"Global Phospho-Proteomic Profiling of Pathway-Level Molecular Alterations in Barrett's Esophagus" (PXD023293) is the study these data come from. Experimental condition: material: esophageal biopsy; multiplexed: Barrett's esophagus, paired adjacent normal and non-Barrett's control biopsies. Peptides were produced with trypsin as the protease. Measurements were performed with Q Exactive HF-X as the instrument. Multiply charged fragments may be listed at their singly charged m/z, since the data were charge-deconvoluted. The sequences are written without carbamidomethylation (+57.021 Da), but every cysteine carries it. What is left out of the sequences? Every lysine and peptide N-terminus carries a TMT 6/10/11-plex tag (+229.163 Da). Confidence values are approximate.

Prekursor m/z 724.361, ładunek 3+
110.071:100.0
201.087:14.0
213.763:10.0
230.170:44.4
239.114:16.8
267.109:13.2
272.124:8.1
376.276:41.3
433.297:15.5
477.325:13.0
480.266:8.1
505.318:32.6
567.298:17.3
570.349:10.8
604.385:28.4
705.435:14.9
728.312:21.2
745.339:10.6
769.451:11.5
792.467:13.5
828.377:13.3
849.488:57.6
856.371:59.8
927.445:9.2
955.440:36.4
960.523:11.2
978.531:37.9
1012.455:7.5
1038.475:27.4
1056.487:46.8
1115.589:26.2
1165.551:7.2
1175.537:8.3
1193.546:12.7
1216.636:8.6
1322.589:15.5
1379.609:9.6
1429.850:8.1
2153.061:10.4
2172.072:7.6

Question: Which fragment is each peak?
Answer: {"376.276": "y(1)+ +K", "505.318": "y(2)+ +E", "604.385": "y(3)+ +V", "705.435": "y(4)+ +T", "792.467": "y(5)+ +S", "849.488": "y(6)+ +G", "978.531": "y(7)+ +E", "1115.589": "y(8)+ +H", "1216.636": "y(9)+ +T", "480.266": "b(2)+ +SY", "567.298": "b(3)+ +S", "856.371": "b(5)+ +CQ(deam)", "955.440": "b(6)+ +V", "1056.487": "b(7)+ +T", "1193.546": "b(8)+ +H", "1322.589": "b(9)+ +E", "1379.609": "b(10)+ +G", "960.523": "y(7)-H2O+", "1038.475": "b(7)-H2O+", "1175.537": "b(8)-H2O+", "828.377": "a(5)+", "927.445": "a(6)+", "1165.551": "a(8)+", "239.114": "int. TH", "267.109": "int. HE", "110.071": "imm(H)", "230.170": "whole tag"}

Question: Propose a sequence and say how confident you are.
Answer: SYSCQ(deam)VTHEGSTVEK [almost certain]

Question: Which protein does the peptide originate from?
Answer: Immunoglobulin lambda-1 light chain (P0DOX8), residues 194 to 208; it is shared, with other genes numbering 5.

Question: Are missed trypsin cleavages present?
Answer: No site was missed.